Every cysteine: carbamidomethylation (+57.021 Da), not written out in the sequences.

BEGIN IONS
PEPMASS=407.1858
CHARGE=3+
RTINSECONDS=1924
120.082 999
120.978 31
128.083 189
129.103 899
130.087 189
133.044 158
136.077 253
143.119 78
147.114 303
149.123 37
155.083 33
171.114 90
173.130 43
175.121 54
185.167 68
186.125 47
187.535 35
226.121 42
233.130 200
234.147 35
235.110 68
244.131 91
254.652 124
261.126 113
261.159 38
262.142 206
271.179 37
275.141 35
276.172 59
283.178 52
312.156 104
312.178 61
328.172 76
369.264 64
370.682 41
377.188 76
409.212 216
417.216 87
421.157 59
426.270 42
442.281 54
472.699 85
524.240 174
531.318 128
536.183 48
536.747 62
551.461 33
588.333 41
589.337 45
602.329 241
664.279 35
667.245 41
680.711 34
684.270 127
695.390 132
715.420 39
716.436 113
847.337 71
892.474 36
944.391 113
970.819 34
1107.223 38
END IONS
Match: FKPYCN[Deamidated]FDK, 0.99
Modified residues: deamidation on N6
Formula: C57H78N12O16S
Precursor mass error: -1.9 ppm
Explained intensity: 62%
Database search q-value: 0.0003
Residues the ladder does not order: none
Peak annotations:
| m/z | ion |
|---|---|
| 120.082 | immonium F |
| 129.103 | y1-H2O |
| 130.087 | y1-NH3 |
| 133.044 | immonium C(cam) |
| 136.077 | immonium Y |
| 147.114 | y1 |
| 233.130 | internal PY-CO |
| 244.131 | y2-H2O |
| 261.126 | internal PY |
| 262.142 | y2 |
| 276.172 | b2 |
| 409.212 | y3 |
| 421.157 | internal PYC |
| 472.699 | y7²⁺ |
| 524.240 | y4 |
| 536.183 | internal PYCN[Deamidated] |
| 536.747 | y8²⁺ |
| 667.245 | y5-NH3 |
| 684.270 | y5 |
| 847.337 | y6 |
| 944.391 | y7 |

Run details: enzyme=trypsin. Run on Orbitrap Exploris 480, fragmented with HCD.